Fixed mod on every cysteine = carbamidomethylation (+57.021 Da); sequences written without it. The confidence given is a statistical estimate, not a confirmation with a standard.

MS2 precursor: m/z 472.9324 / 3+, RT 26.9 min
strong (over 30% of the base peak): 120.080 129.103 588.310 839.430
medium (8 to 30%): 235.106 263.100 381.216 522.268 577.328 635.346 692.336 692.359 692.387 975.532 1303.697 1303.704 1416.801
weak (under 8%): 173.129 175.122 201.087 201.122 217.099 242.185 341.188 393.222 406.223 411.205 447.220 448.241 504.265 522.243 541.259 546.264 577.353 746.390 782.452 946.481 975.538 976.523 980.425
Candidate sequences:
1) IKAEPDKIEAFR, confident, 99%
Mods: none
Formula: C64H105N17O19
Intensity explained: 29%
Matched peaks:
120.080,immonium F
588.310,y10^2
975.532,y8
522.268,y4
635.346,y5
1303.697,y11
242.185,b2
782.452,b7
504.265,y4-18
393.222,y3
175.122,y1

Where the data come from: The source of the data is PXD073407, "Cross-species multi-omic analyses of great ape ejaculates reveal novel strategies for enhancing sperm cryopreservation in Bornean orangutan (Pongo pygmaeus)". Species listed for the study: Pan troglodytes and Pongo pygmaeus. Recorded for this sample: material: sperm cells. Digestion: trypsin. The peptides were measured on Orbitrap Fusion.